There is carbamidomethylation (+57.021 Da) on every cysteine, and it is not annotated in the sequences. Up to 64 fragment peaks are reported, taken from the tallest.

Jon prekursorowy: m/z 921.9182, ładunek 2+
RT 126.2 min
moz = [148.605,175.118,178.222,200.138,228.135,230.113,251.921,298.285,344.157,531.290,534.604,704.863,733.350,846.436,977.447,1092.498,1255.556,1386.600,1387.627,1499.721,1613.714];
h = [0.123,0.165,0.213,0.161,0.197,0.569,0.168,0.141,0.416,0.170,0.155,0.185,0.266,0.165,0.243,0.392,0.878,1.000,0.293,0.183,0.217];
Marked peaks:
ion	m/z
y1	175.118
internal NI-CO	200.138
internal NI	228.135
b2	230.113
b3	344.157
y4	531.290
y6	733.350
y7	846.436
y9	1092.498
y10	1255.556
y11	1386.600
y13	1613.714
Top candidate: TQNIMYDMISDLNER
Certainty: firm
PTMs: none; Elemental formula: C76H123N21O28S2; Monoisotopic mass: 1841.8288 Da; Backbone bonds with an ion: 9 of 14; Order not shown by the fragments: T1-Q2, D7-M8, S10-D11, L12-E14

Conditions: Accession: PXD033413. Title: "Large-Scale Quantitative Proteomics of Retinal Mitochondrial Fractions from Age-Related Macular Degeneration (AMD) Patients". The sample analysed here came from Homo sapiens. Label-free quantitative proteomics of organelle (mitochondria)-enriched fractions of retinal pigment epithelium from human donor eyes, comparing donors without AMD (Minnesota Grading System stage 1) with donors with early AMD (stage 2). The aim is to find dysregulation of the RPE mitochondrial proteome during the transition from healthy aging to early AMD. Experimental condition: material: retinal pigment epithelium, organelle-enriched fraction; clinical group: no AMD (Minnesota Grading System stage 1). Proteins were digested with trypsin. The experiment used Orbitrap Fusion Lumos as its mass spectrometer.